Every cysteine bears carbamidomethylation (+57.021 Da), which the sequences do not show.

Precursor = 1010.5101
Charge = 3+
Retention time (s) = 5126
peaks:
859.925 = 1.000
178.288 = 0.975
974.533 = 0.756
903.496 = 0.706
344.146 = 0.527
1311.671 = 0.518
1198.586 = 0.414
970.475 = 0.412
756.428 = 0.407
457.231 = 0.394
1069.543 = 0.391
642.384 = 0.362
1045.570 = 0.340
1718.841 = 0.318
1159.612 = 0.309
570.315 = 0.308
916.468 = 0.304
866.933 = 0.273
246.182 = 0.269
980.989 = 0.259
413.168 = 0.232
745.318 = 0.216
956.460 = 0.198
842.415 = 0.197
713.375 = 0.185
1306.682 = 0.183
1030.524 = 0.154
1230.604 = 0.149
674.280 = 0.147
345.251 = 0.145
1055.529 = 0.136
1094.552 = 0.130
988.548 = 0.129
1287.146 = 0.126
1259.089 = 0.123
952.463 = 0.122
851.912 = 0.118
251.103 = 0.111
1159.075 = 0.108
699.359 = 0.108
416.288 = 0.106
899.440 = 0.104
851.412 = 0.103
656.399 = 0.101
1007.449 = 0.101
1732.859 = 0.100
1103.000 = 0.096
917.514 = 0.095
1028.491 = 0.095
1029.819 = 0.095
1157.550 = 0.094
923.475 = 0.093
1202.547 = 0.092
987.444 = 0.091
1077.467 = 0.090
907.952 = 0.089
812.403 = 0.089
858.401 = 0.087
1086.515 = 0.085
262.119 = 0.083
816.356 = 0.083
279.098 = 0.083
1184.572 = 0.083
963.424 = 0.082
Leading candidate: DDLLLE[+14.0157]EGAVELPEGEFNAAFNPEAVVK
Probability: 75%
Other possibilities: DDLLLEE[+14.0157]GAVELPEGEFNAAFNPEAVVK, 10%
Matched peaks, assuming the first:
* 246.182 = y2
* 345.251 = y3
* 416.288 = y4
* 642.384 = y6
* 756.428 = y7
* 903.496 = y8
* 974.533 = y9
* 1045.570 = y10
* 1159.612 = y11
* 1306.682 = y12
* 1718.841 = y16
* 859.925 = y16++
* 916.468 = y17++
* 980.989 = y18++
* 1030.524 = y19++
* 1094.552 = y21++
* 1159.075 = y22++
* 1230.604 = y23++
* 1287.146 = y24++
* 344.146 = b3
* 457.231 = b4
* 570.315 = b5
* 713.375 = b6
* 842.415 = b7
* 899.440 = b8
* 970.475 = b9
* 1069.543 = b10
* 1198.586 = b11
* 1311.671 = b12
* 851.412 = y16-NH3++
* 907.952 = y17-NH3++
* 952.463 = b9-H2O
* 262.119 = int. FN
* 413.168 = int. PEGE
* 674.280 = int. PEGEFN
* 851.912 = y16-NH3++ isotope

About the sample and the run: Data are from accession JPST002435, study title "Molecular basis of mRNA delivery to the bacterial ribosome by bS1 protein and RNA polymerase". Sample origin: Escherichia coli. The proteins were cleaved with trypsin. Fragmentation by HCD; spectra measured on Orbitrap Fusion Lumos.